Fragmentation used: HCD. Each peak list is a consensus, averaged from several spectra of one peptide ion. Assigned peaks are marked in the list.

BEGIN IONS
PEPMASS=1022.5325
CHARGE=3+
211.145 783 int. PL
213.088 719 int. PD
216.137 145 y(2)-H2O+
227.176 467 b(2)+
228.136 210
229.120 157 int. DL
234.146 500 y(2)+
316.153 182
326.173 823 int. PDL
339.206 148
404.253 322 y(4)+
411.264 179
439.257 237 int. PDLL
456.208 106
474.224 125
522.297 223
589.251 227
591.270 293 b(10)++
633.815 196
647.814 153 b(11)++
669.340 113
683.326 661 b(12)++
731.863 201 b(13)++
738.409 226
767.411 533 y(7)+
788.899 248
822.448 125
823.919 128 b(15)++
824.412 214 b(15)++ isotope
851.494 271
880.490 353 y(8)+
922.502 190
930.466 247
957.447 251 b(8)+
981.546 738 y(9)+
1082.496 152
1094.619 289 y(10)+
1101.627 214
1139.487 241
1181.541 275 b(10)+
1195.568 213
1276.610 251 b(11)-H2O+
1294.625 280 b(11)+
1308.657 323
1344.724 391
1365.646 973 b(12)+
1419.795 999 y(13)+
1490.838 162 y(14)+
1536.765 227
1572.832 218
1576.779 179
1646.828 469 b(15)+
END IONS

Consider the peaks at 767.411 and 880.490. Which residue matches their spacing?
The observed gap, 113.079, agrees with the residue mass of leucine or isoleucine (L/I), 113.084.

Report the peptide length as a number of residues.
It has 28 residues.

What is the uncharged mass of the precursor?
The value is 3064.576 Da, the product of (m/z − 1.00728) and 3.

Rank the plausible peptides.
#1 ILYDDAEHHSIAPLAPDLLTITFN(deam)GLSK: 99%

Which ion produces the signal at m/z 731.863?
m/z 731.863 represents b(13)++, namely the first 13 residues (ILYDDAEHHSIAP), charge 2+.